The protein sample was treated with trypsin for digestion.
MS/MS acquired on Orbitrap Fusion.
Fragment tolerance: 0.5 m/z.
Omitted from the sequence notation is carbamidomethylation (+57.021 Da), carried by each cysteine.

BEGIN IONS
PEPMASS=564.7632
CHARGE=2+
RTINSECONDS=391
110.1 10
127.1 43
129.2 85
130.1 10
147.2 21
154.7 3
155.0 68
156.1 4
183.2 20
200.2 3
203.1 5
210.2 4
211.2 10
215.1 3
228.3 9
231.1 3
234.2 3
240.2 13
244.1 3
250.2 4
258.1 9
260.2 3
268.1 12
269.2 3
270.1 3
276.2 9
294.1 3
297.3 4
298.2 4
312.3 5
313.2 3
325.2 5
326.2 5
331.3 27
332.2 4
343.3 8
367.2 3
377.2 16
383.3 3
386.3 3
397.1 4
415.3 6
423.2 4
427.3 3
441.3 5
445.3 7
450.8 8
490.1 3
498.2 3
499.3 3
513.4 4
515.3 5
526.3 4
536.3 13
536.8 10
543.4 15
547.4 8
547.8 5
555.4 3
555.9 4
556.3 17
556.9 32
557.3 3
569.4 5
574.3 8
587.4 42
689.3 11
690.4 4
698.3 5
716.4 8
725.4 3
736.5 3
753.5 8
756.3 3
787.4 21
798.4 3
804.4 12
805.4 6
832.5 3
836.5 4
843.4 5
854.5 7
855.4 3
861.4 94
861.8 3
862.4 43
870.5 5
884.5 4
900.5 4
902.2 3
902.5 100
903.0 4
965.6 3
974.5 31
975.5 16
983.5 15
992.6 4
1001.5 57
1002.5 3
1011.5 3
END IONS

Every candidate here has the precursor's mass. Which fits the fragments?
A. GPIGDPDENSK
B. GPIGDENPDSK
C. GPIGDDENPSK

Final answer: C, GPIGDDENPSK. The b and y ions that match come to 11 for A, 11 for B and 15 for C.

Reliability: high, 99%
Peak assignments: 127.1 a2 | 129.2 y1-18 | 147.2 y1 | 155.0 b2 | 234.2 y2 | 240.2 a3 | 250.2 b3-18 | 268.1 b3 | 297.3 a4 | 325.2 b4 | 331.3 y3 | 427.3 y4-18 | 445.3 y4 | 536.3 y10^2 | 555.4 b6 | 574.3 y5 | 689.3 y6 | 690.4 y6+i | 798.4 b8 | 804.4 y7 | 805.4 y7+i | 843.4 y8-18 | 861.4 y8 | 974.5 y9 | 975.5 y9+i